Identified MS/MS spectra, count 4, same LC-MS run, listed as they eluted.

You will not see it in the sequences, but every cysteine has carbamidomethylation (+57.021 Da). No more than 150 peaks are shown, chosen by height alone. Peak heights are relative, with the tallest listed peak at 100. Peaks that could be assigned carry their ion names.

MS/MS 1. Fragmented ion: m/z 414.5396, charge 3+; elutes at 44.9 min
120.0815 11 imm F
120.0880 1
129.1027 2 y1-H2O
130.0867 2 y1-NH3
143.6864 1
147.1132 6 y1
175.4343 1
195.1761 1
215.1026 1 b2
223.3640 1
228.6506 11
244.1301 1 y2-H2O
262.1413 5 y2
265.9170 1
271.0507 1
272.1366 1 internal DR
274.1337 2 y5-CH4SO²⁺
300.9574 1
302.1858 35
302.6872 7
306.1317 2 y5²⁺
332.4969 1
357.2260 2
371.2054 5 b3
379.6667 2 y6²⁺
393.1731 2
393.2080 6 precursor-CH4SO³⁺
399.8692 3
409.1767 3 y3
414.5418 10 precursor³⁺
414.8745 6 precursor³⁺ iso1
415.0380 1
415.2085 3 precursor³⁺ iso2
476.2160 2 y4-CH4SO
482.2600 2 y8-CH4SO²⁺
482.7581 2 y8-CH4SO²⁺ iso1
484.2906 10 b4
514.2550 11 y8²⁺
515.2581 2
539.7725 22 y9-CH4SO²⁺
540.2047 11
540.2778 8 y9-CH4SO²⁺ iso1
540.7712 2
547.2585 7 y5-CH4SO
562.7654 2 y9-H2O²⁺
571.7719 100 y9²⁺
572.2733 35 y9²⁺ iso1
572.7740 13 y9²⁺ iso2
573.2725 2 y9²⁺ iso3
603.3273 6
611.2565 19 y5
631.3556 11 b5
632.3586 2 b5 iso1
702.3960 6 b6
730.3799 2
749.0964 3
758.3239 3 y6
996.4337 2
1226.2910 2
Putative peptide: VDRIFAMM[Oxidation]DK, probability 85%; VDRIFAM[Oxidation]MDK, probability 10%
Positional isomers that this scan does not fully resolve.
Calculated mass: 1240.5944 Da

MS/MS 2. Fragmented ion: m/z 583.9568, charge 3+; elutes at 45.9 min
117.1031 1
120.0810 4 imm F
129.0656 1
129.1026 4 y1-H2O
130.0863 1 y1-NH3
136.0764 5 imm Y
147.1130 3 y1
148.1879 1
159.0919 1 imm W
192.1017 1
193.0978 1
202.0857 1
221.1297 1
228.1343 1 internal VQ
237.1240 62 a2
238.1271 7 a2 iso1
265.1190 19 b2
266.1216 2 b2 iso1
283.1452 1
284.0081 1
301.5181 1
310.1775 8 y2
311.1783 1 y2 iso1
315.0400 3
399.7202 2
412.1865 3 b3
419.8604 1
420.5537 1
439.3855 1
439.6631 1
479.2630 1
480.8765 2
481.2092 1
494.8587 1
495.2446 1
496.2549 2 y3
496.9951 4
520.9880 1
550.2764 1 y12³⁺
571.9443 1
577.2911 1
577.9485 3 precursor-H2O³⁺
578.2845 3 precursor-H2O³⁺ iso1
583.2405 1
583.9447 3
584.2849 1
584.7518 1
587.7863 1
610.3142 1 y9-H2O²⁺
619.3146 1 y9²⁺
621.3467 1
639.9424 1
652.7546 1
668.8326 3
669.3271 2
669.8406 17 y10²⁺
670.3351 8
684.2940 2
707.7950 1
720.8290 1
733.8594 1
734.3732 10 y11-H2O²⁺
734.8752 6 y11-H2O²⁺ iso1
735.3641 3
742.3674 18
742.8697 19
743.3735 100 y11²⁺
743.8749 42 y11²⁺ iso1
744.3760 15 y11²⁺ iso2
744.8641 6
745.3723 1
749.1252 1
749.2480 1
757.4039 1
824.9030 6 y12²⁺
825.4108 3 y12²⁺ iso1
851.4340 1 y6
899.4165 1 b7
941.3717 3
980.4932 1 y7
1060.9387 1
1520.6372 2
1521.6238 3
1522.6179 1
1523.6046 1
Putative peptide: TYFTEKEVQQWYK, probability 99%
Calculated mass: 1748.8410 Da

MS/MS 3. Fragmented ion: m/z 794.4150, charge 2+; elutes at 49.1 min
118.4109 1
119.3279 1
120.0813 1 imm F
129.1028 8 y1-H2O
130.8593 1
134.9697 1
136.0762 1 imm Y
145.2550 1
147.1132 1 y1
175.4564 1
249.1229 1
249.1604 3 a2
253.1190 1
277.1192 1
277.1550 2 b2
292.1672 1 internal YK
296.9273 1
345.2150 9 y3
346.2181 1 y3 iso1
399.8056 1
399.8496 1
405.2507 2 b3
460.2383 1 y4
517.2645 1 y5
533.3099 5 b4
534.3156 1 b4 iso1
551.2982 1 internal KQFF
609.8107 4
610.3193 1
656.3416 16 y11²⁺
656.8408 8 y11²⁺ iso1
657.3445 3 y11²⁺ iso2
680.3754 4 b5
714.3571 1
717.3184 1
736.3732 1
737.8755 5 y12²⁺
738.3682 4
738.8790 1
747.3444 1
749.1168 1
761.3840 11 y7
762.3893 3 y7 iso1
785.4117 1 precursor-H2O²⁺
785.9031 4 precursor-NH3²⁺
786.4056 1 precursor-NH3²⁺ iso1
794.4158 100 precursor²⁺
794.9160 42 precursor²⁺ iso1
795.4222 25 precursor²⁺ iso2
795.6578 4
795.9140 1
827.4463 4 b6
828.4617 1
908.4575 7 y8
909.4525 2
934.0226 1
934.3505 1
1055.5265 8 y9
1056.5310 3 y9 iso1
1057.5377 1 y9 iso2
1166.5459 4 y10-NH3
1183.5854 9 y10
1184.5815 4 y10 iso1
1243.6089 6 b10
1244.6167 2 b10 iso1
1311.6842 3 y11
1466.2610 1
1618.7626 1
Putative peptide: IYKQFFPFGDPTK, probability 99%
Calculated mass: 1586.8133 Da

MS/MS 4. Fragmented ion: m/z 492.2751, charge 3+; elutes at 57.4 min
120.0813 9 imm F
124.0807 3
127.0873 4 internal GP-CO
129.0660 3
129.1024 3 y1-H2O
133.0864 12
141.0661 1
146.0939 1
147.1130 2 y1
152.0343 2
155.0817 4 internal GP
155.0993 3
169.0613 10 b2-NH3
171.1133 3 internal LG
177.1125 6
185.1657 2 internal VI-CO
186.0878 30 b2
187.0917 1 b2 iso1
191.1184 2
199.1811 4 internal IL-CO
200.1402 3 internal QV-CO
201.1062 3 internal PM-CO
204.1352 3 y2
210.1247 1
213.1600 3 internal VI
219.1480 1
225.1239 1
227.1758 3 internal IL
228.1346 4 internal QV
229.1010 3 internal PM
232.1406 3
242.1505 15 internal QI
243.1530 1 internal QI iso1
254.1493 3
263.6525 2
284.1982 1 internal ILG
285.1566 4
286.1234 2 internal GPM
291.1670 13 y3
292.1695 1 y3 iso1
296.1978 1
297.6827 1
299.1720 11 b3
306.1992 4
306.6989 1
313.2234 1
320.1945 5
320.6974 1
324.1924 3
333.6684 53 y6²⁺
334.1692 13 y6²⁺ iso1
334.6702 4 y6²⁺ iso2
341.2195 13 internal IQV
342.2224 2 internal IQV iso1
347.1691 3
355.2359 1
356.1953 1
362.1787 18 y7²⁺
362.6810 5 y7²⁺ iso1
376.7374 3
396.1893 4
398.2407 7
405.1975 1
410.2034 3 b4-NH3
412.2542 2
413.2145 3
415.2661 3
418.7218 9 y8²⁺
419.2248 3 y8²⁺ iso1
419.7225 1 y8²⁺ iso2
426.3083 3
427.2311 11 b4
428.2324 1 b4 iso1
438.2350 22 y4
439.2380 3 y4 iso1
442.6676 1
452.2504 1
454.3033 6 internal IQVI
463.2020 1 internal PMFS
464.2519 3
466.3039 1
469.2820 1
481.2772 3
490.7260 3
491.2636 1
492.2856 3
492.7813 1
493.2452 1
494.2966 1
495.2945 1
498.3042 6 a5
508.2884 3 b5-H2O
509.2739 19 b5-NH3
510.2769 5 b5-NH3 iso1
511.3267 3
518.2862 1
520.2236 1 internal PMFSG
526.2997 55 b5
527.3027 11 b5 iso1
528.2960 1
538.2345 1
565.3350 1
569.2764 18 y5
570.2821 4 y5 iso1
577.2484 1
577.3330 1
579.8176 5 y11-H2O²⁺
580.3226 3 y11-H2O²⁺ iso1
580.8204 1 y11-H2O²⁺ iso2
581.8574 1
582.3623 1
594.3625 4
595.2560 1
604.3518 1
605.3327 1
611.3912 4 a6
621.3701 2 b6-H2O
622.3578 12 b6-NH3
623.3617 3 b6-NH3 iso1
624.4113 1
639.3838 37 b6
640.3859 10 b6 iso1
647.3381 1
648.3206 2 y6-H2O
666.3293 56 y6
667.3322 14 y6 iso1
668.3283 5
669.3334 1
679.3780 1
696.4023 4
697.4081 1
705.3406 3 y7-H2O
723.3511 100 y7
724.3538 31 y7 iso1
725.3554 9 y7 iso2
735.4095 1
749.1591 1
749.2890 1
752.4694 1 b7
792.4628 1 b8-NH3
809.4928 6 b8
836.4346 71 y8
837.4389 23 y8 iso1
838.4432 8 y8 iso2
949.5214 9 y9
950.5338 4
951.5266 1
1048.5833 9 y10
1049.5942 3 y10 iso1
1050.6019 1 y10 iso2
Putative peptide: GQIQVILGPMFSGK, probability 99%
Calculated mass: 1473.8014 Da

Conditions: Species: Homo sapiens. The digest was prepared with trypsin. Peptides were fragmented with HCD.